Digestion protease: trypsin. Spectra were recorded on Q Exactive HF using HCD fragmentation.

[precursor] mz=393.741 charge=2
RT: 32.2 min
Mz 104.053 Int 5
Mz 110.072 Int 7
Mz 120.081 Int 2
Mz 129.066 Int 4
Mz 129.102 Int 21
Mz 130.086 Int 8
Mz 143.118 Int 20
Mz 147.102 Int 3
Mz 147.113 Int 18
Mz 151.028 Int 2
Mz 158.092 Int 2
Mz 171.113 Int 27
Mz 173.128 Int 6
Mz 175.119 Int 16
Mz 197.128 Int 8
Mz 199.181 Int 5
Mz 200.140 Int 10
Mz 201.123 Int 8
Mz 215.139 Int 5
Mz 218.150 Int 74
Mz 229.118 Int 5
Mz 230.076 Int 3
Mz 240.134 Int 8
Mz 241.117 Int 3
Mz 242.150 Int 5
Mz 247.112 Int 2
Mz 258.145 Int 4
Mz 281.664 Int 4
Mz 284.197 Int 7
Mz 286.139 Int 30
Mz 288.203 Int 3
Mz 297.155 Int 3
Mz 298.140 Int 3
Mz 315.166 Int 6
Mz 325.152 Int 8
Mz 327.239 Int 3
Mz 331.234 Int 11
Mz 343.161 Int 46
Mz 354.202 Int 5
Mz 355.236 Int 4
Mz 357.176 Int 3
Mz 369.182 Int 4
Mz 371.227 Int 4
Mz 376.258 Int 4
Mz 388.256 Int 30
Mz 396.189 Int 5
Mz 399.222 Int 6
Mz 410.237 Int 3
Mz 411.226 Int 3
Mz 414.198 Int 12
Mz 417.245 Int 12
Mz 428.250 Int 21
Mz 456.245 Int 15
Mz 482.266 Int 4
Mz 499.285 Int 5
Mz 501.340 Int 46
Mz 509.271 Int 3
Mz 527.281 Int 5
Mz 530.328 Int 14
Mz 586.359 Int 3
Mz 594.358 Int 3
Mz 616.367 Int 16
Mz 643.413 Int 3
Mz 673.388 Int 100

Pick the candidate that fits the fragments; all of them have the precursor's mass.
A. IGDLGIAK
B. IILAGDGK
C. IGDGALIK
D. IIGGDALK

(A)

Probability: 0.99
Identified fragments: y1 147.113 | y2 218.150 | y3 331.234 | y4 388.256 | y5 501.340 | y6 616.367 | y7 673.388 | b2 171.113 | b3 286.139 | b4 399.222 | b5 456.245 | y1-H2O 129.102 | y1-NH3 130.086 | y2-H2O 200.140 | y2-NH3 201.123 | y4-NH3 371.227 | a2 143.118 | a3 258.145 | a5 428.250 | internal DL 229.118 | internal GIA 242.150 | internal LGI 284.197 | internal GDLG 343.161 | internal LGIA 355.236